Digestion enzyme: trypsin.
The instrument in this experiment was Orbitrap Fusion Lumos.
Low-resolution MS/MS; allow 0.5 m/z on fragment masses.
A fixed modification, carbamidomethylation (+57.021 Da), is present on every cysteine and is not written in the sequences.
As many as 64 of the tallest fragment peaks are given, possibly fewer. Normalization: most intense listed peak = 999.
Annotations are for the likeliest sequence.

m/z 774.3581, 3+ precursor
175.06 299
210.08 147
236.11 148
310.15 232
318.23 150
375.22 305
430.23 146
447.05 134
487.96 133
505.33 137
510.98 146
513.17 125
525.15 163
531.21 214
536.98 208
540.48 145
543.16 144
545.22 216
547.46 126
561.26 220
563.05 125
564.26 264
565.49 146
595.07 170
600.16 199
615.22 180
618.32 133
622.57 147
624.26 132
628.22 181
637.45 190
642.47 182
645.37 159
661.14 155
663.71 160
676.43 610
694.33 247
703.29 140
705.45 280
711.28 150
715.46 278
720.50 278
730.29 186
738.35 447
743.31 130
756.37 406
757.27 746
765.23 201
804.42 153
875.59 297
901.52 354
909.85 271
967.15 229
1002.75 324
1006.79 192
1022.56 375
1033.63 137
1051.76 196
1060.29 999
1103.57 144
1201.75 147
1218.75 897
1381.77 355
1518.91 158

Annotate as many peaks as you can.
175.06: a2, 318.23: b3, 375.22: y3, 543.16: b6-H2O or b10-H2O^2, 561.26: b6, 645.37: y17^3, 705.45: y6, 804.42: y7, 875.59: y8, 909.85: y16^2, 967.15: y17^2, 1002.75: y18^2, 1022.56: y9, 1060.29: y19^2, 1103.57: b10, 1218.75: y11, 1381.77: y12, 1518.91: y13

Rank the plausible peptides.
1. AMDADGELHYPVFAVNDTPMK (confidence 99%)

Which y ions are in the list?
y3, y6, y7, y8, y9, y11, y12, y13, y16, y17, y18 and y19.

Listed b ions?
b3, b6 and b10.

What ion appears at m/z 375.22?
The peak at m/z 375.22 belongs to y3, i.e. the last 3 residues (PMK), charge 1+.

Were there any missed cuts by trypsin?
No missed sites.